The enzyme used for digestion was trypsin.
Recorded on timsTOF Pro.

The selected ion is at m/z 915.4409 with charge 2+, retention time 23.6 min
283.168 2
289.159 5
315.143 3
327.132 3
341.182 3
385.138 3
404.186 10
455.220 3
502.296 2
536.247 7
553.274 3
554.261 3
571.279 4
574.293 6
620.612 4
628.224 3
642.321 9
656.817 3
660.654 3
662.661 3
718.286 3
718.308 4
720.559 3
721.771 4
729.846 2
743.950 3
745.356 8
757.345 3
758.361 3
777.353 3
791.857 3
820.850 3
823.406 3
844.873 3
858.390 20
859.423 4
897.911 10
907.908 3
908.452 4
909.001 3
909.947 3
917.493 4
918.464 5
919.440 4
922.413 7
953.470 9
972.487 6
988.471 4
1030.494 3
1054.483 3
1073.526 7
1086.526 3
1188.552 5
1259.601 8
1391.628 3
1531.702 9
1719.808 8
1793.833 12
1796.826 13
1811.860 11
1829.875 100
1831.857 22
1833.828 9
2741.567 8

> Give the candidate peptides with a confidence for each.
NAIGGSAADTINGNAVDNR
Reliability: 0.99

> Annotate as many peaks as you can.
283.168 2 unassigned
289.159 5 y2
315.143 3 unassigned
327.132 3 unassigned
341.182 3 unassigned
385.138 3 unassigned
404.186 10 y3
455.220 3 unassigned
502.296 2 unassigned
536.247 7 unassigned
553.274 3 b7-H2O
554.261 3 b7-NH3
571.279 4 b7
574.293 6 y5
620.612 4 unassigned
628.224 3 unassigned
642.321 9 b8
656.817 3 y13-H2O(2+)
660.654 3 unassigned
662.661 3 unassigned
718.286 3 unassigned
718.308 4 unassigned
720.559 3 unassigned
721.771 4 unassigned
729.846 2 unassigned
743.950 3 unassigned
745.356 8 y7
757.345 3 b9
758.361 3 unassigned
777.353 3 unassigned
791.857 3 unassigned
820.850 3 unassigned
823.406 3 unassigned
844.873 3 unassigned
858.390 20 b10
859.423 4 unassigned
897.911 10 unassigned
907.908 3 unassigned
908.452 4 unassigned
909.001 3 unassigned
909.947 3 unassigned
917.493 4 unassigned
918.464 5 unassigned
919.440 4 unassigned
922.413 7 unassigned
953.470 9 b11-H2O
972.487 6 y9
988.471 4 unassigned
1030.494 3 unassigned
1054.483 3 unassigned
1073.526 7 y10
1086.526 3 unassigned
1188.552 5 y11
1259.601 8 y12
1391.628 3 unassigned
1531.702 9 y16
1719.808 8 unassigned
1793.833 12 unassigned
1796.826 13 unassigned
1811.860 11 unassigned
1829.875 100 precursor
1831.857 22 unassigned
1833.828 9 unassigned
2741.567 8 unassigned